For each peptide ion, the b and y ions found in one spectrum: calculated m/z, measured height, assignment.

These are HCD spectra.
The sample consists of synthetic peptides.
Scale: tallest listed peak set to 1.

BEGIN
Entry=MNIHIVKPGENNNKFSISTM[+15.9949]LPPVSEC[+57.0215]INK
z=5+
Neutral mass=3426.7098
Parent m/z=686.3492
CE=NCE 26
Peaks
147.113 : 0.032 "y1"
246.091 : 0.036 "b2"
261.156 : 0.044 "y2"
359.175 : 0.012 "b3"
374.240 : 0.014 "y3"
375.676 : 0.008 "y6^2"
473.737 : 0.073 "y8^2"
496.234 : 0.037 "b4"
522.263 : 1.000 "y9^2"
534.270 : 0.050 "y4"
578.805 : 0.015 "y10^2"
579.635 : 0.010 "b15^3"
608.646 : 0.017 "b16^3"
609.318 : 0.052 "b5"
617.324 : 0.016 "b11^2"
646.340 : 0.035 "b17^3"
652.323 : 0.009 "y11^2"
656.337 : 0.017 "y17^3"
674.346 : 0.046 "b12^2"
675.351 : 0.029 "b18^3"
694.352 : 0.045 "y18^3"
708.386 : 0.041 "b6"
709.034 : 0.053 "b19^3"
731.367 : 0.077 "b13^2"
732.366 : 0.026 "y19^3"
746.363 : 0.093 "y13^2"
750.345 : 0.228 "y6"
758.045 : 0.252 "b20^3"
795.414 : 0.021 "b14^2"
795.740 : 0.153 "b21^3"
836.481 : 0.016 "b7"
849.413 : 0.082 "y7"
860.442 : 0.018 "b23^3"
868.949 : 0.020 "b15^2"
946.466 : 0.312 "y8"
969.007 : 0.015 "b17^2"
1043.519 : 0.231 "y9"
1063.047 : 0.013 "b19^2"
1136.564 : 0.026 "b20^2"
1193.106 : 0.012 "b21^2"
END

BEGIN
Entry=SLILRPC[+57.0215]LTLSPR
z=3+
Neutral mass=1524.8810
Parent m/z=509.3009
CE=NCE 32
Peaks
175.119 : 0.071 "y1"
201.123 : 0.127 "b2"
272.172 : 0.026 "y2"
314.207 : 0.014 "b3"
359.204 : 0.025 "y3"
472.288 : 0.021 "y4"
550.306 : 0.084 "y9^2"
573.336 : 0.054 "y5"
606.848 : 0.389 "y10^2"
663.390 : 1.000 "y11^2"
686.420 : 0.015 "y6"
943.503 : 0.050 "y8"
END

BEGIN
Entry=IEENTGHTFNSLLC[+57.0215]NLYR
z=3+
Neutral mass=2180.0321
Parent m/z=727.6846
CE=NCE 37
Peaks
175.119 : 0.426 "y1"
243.134 : 0.497 "b2"
338.182 : 0.214 "y2"
451.266 : 0.158 "y3"
565.309 : 0.319 "y4"
725.340 : 1.000 "y5"
781.348 : 0.030 "b7"
797.893 : 0.030 "y13^2"
838.424 : 0.957 "y6"
848.417 : 0.040 "y14^2"
882.395 : 0.048 "b8"
951.508 : 0.260 "y7"
969.960 : 0.040 "y16^2"
1034.481 : 0.040 "y17^2"
1038.540 : 0.302 "y8"
1152.583 : 0.344 "y9"
1230.539 : 0.046 "b11"
1299.651 : 0.348 "y10"
1400.699 : 0.394 "y11"
1537.758 : 0.037 "y12"
END

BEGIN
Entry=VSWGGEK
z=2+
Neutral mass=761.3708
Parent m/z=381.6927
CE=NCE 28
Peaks
147.113 : 0.247 "y1"
187.108 : 0.297 "b2"
276.155 : 0.030 "y2"
288.642 : 0.061 "y5^2"
332.158 : 0.030 "y6^2"
333.177 : 0.123 "y3"
390.198 : 0.529 "y4"
576.278 : 0.786 "y5"
663.310 : 1.000 "y6"
END